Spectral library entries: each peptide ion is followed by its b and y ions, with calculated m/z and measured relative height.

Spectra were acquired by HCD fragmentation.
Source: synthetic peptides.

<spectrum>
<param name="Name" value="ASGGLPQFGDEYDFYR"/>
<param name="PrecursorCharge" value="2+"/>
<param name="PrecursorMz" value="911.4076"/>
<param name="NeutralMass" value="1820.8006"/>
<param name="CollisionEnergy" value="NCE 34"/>
<mz>1436.612 1211.500 485.251 1064.432 892.384 273.119 763.341 175.119 718.810 1339.559 600.278 1007.411 338.182 386.203 159.076 216.098</mz>
<intensity>100 75 58 53 48 32 22 19 14 13 10 9 8 8 6 2</intensity>
<ann>"y11" "y9" "y3" "y8" "y6" "b4" "y5" "y1" "y11^2" "y10" "y4" "y7" "y2" "b5" "b2" "b3"</ann>
</spectrum>

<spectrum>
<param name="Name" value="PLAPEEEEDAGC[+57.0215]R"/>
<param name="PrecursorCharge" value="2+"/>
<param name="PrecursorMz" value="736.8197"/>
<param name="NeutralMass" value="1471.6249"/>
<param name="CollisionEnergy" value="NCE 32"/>
<mz>1191.458 211.144 596.233 282.181 1262.495 463.208 965.363 631.751 1094.406 836.320 707.278 578.235 1375.579 392.171 175.119 379.234</mz>
<intensity>100 66 46 37 31 26 18 14 14 12 9 8 6 5 3 1</intensity>
<ann>"y10" "b2" "y10^2" "b3" "y11" "y4" "y8" "y11^2" "y9" "y7" "y6" "y5" "y12" "y3" "y1" "b4"</ann>
</spectrum>

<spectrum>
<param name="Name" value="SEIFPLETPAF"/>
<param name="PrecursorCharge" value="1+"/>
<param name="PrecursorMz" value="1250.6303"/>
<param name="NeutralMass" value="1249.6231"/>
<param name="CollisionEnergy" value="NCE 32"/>
<mz>330.166 334.176 774.403 217.082 435.224 477.234 574.287 917.461 816.414 921.472 237.123 687.371 166.086 564.266</mz>
<intensity>100 93 70 58 56 22 20 20 15 15 11 9 3 3</intensity>
<ann>"b3" "y3" "y7" "b2" "y4" "b4" "b5" "b8" "b7" "y8" "y2" "b6" "y1" "y5"</ann>
</spectrum>

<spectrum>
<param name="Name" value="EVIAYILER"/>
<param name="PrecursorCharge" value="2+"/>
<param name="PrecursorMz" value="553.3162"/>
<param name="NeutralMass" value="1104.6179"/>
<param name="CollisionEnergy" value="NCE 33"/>
<mz>764.430 693.393 877.514 530.330 229.118 417.246 175.119 342.202 304.162 413.239 347.200 976.583</mz>
<intensity>100 77 69 39 32 24 11 7 6 3 1 1</intensity>
<ann>"y6" "y5" "y7" "y4" "b2" "y3" "y1" "b3" "y2" "b4" "y5^2" "y8"</ann>
</spectrum>

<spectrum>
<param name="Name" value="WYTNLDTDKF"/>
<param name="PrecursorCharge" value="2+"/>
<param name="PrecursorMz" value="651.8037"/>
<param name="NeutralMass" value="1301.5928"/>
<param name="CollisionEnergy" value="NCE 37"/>
<mz>294.181 510.256 625.283 953.457 166.086 409.208 738.367 350.150 1116.521 852.410 451.198</mz>
<intensity>100 63 48 47 41 34 24 23 22 18 17</intensity>
<ann>"y2" "y4" "y5" "y8" "y1" "y3" "y6" "b2" "y9" "y7" "b3"</ann>
</spectrum>

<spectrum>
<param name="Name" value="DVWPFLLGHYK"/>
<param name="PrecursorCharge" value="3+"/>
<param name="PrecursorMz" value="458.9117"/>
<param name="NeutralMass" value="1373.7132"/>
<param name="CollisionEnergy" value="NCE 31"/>
<mz>487.777 730.425 617.341 877.493 504.257 974.546 310.176 215.103 580.816 147.113 447.235 630.350 401.182 439.250 498.235 309.174 758.387</mz>
<intensity>100 89 74 74 63 56 32 27 19 17 17 11 8 7 7 6 5</intensity>
<ann>"y8^2" "y6" "y5" "y7" "y4" "y8" "y2" "b2" "y9^2" "y1" "y3" "y10^2" "b3" "y7^2" "b4" "y5^2" "b6"</ann>
</spectrum>